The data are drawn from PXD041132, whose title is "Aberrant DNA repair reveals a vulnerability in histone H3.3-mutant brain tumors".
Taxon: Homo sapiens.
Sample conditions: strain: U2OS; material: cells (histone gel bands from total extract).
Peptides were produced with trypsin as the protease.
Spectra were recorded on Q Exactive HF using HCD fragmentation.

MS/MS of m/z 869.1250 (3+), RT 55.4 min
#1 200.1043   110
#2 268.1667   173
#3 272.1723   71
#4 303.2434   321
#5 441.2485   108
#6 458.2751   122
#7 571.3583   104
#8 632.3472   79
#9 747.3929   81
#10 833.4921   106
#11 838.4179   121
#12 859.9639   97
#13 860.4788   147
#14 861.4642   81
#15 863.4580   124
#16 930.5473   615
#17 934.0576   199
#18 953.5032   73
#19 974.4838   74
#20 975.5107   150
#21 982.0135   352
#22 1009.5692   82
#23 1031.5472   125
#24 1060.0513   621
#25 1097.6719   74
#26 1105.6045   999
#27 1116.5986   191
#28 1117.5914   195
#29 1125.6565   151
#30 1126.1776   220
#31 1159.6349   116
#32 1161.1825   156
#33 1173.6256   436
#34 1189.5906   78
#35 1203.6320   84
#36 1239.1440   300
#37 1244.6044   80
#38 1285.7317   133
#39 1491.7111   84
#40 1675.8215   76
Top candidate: KMNLGVGAYRDDNGK(prop)PYVLPSVR 0.90
Mods: propionylation on K15
Chemical formula: C115H185N33O34S
Calculated monoisotopic mass: 2604.3482 Da
Intensity explained: 49%
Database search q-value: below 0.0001
Species: Homo sapiens
Observed mass: 2604.353 Da
Explained peaks: 441.2485 = y4-NH3+, 458.2751 = y4+, 571.3583 = y5+, 833.4921 = y7+, 838.4179 = b15++, 863.4580 = precursor-NH3+++, 930.5473 = y8+, 953.5032 = y16++, 982.0135 = y17++, 1031.5472 = y18++, 1060.0513 = y19++, 1116.5986 = y20++, 1173.6256 = y21++, 1239.1440 = y22++, 1285.7317 = y11+, 1491.7111 = b14+, 1675.8215 = b15+